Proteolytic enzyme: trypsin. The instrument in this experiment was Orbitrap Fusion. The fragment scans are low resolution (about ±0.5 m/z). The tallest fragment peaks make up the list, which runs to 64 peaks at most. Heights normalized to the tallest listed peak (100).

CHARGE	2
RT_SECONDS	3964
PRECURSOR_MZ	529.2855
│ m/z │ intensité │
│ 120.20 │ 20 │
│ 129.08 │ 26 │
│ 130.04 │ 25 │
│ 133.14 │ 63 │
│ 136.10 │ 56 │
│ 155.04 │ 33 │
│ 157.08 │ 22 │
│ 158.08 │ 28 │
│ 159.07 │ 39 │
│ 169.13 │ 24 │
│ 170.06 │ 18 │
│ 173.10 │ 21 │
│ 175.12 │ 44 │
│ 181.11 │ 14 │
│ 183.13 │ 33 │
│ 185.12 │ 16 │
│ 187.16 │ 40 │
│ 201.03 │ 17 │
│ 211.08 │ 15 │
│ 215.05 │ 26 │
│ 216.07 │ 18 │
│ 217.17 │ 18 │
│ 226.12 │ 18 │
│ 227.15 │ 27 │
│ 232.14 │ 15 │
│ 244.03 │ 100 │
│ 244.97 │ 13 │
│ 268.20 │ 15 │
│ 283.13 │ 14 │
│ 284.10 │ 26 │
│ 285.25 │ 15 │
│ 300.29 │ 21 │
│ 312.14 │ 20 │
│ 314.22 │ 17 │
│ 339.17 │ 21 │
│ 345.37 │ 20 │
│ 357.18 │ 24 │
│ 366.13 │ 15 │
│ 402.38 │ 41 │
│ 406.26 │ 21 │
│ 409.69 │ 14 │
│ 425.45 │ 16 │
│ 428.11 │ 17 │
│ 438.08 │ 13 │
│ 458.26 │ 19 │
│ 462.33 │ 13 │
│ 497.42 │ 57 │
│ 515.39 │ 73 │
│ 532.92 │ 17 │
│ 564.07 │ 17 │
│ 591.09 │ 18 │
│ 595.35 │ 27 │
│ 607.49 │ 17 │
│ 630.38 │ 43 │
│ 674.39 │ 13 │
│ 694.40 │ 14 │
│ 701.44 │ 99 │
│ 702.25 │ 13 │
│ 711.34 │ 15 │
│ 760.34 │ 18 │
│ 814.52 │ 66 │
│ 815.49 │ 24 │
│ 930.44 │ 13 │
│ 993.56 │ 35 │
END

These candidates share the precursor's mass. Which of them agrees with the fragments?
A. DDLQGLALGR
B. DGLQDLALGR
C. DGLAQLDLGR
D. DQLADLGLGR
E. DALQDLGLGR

DQLADLGLGR, option D. Compare the matched b and y ions: 3 for A, 4 for B, 6 for C, 11 for D and 9 for E.

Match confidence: 99%
Fragment annotation: 175.12 = y1 +R, 232.14 = y2 +G, 345.37 = y3 +L, 402.38 = y4 +G, 515.39 = y5 +L, 630.38 = y6 +D, 701.44 = y7 +A, 814.52 = y8 +L, 244.03 = b2 +DQ, 357.18 = b3 +L, 428.11 = b4 +A, 157.08 = y1-H2O, 158.08 = y1-NH3, 226.12 = b2-H2O, 227.15 = b2-NH3, 339.17 = b3-H2O, 702.25 = y7 M+1, 815.49 = y8 M+1